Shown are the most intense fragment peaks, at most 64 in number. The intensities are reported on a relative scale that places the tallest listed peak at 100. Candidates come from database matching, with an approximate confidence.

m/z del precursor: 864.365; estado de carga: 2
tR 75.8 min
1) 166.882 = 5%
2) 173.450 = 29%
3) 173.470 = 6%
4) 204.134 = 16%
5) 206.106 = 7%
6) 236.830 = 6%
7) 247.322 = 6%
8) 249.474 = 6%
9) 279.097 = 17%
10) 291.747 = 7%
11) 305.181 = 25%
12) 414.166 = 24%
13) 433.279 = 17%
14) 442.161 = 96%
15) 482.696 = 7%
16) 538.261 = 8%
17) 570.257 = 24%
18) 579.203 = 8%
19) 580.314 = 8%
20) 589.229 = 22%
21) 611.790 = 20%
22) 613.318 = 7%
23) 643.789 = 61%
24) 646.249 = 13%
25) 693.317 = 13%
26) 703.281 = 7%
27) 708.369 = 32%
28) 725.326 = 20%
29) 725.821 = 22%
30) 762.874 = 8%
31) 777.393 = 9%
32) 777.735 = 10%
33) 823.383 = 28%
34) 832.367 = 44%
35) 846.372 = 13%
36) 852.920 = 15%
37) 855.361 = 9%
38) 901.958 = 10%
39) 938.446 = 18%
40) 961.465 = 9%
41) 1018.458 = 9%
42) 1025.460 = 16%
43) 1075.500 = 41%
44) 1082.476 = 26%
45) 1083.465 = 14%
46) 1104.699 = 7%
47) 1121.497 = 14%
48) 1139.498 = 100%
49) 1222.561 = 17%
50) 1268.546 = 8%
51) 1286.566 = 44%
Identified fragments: 204.134: y2 +GK, 305.181: y3 +T, 433.279: y4 +K, 580.314: y5 +M(ox), 708.369: y7 +GA, 1025.460: y10 +SDD, 1082.476: y11 +G, 1139.498: y12 +G, 570.257: y12^2, 1286.566: y13 +F, 643.789: y13^2, 725.326: y14^2 +Y, 279.097: b2 +(fo)-SY, 442.161: b3 +Y, 589.229: b4 +F, 646.249: b5 +G, 703.281: b6 +G, 961.465: y10-CH4SO, 1075.500: y12-CH4SO, 1121.497: y12-H2O, 1268.546: y13-H2O, 611.790: y13-CH4SO^2, 693.317: y14-CH4SO^2, 414.166: a3, 832.367: precursor-CH4SO^2, 855.361: precursor-H2O^2, 725.821: y14^2 M+1
Top hit: (fo)-SYYFGGSDDGAM(ox)KTGK [85%]
Modifications: formylation on the N-terminus and oxidation on M12
Formula: C74H106N18O28S
Backbone bonds with an ion: 10 of 15
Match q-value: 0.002

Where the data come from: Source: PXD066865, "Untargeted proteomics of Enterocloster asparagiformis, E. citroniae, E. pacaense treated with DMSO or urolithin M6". Cleaved with trypsin. Instrument of acquisition: Orbitrap Fusion.